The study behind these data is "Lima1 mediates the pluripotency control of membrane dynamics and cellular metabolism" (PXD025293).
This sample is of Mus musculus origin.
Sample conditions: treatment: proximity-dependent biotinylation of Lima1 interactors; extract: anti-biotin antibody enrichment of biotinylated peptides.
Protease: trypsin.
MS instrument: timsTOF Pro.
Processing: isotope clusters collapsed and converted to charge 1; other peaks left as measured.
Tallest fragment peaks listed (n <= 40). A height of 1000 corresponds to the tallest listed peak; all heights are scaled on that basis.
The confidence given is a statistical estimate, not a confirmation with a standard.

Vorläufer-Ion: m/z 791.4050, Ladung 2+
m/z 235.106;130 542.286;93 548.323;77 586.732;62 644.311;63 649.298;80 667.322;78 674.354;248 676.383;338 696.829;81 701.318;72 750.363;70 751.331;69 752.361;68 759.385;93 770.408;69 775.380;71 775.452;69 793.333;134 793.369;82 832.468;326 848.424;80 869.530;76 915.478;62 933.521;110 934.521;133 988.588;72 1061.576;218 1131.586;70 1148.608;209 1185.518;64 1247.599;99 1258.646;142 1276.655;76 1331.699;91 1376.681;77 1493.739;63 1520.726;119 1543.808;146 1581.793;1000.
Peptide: AYAQSQTGVQILM[Oxidation]R (prob. 99%)
Formula: C67H112N20O22S
Error: -1.7 ppm
Cleavages seen: 9 of 13
Protein match: Box C/D snoRNA protein 1 (Znhit6, Q3UFB2)
Protein positions: 384-397
Neutral mass: 1580.795 Da
Fragment ions: b2 (235.106) | y4 (548.323) | b6 (649.298) | y12^2+ (674.354) | y5 (676.383) | y6 (775.452) | y7 (832.468) | y8 (933.521) | y9 (1061.576) | y10-NH3 (1131.586) | y10 (1148.608) | y11-H2O (1258.646) | y11 (1276.655) | y13-NH3 (1493.739) | prec (1581.793)